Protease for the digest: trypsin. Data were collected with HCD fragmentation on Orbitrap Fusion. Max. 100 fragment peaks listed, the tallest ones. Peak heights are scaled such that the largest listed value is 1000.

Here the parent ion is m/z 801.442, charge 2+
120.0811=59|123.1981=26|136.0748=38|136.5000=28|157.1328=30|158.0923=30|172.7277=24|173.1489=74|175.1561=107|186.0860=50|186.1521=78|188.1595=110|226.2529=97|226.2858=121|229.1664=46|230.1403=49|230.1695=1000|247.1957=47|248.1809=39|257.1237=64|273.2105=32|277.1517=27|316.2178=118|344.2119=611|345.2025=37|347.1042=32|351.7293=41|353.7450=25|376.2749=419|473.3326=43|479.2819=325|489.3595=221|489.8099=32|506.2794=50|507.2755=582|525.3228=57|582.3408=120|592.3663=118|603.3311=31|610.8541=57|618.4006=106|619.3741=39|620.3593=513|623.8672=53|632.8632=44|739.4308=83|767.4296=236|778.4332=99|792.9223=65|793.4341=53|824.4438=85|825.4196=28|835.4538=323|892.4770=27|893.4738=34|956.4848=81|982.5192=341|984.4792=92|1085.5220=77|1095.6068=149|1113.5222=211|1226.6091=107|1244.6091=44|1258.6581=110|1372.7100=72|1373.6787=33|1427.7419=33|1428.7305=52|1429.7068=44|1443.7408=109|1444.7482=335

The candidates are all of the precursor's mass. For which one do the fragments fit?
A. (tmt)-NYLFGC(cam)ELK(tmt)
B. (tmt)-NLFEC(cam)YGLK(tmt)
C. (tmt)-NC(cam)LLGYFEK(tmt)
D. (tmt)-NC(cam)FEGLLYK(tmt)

A, namely (tmt)-NYLFGC(cam)ELK(tmt). In terms of matched b and y ions, the counts are 16 for A, 6 for B, 4 for C and 4 for D.

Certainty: 99%
Peak identities: imm. F (120.0811); imm. Y (136.0748); cleaved tag (230.1695); YL internal (277.1517); a1 (316.2178); b1 (344.2119); GC(cam)E internal (347.1042); y1 (376.2749); a2 (479.2819); y2 (489.3595); b2 (507.2755); a3 (592.3663); b3-NH3 (603.3311); y3 (618.4006); b3 (620.3593); a4 (739.4308); b4 (767.4296); y4 (778.4332); precursor-NH3^2 (792.9223); b5 (824.4438); y5 (835.4538); a6 (956.4848); y6 (982.5192); b6 (984.4792); a7 (1085.5220); y7 (1095.6068); b7 (1113.5222); b8 (1226.6091); y8 (1258.6581)